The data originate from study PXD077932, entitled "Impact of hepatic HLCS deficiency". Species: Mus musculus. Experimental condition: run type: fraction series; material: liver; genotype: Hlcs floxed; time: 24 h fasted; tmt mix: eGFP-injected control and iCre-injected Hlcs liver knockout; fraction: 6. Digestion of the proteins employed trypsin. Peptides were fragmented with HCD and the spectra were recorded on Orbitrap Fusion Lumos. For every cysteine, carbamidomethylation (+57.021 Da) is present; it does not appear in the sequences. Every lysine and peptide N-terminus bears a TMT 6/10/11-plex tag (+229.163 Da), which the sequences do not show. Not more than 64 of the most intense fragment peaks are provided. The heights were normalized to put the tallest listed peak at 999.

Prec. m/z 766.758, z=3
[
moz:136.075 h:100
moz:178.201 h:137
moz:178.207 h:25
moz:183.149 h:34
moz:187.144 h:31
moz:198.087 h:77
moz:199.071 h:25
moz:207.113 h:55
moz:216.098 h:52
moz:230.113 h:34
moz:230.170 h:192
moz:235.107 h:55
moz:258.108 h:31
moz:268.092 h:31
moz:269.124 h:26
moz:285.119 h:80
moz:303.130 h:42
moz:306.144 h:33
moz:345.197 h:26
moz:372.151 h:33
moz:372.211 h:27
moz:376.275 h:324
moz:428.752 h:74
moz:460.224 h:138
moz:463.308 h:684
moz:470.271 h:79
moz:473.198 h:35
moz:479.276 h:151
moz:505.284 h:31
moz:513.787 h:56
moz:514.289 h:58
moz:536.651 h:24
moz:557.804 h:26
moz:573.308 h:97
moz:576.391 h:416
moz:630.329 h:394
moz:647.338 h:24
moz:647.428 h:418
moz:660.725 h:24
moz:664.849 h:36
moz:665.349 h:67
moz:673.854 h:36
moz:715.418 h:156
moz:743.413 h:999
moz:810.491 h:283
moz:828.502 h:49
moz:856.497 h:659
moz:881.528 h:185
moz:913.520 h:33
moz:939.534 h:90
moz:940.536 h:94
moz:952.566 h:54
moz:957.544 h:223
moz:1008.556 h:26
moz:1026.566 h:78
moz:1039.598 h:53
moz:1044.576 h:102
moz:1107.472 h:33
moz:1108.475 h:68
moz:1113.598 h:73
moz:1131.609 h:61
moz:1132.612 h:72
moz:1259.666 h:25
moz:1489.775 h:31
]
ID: DDLGLITSSQSAAYAISK
Probability correct: 99%
Modified residues: only the fixed ones | Molecular formula: C95[13C]8H170N22[15N]2O34 | Calculated monoisotopic mass: 2297.2520 Da | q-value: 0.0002
Fragment annotation: 376.275 y1 +K; 463.308 y2 +S; 576.391 y3 +I; 647.428 y4 +A; 810.491 y5 +Y; 881.528 y6 +A; 952.566 y7 +A; 1039.598 y8 +S; 345.197 b1 +D; 460.224 b2 +D; 573.308 b3 +L; 630.329 b4 +G; 743.413 b5 +L; 856.497 b6 +I; 957.544 b7 +T; 1044.576 b8 +S; 1131.609 b9 +S; 1259.666 b10 +Q; 939.534 b7-H2O; 1026.566 b8-H2O; 1113.598 b9-H2O; 715.418 a5; 828.502 a6; 198.087 int SQ-H2O; 207.113 int AY-CO; 216.098 int SQ; 230.113 int SAA; 235.107 int AY; 285.119 int SSQ-H2O; 303.130 int SSQ; 306.144 int AAY; 136.075 Y immonium; 230.170 cleaved tag; 940.536 b7-H2O iso1; 1132.612 b9 iso1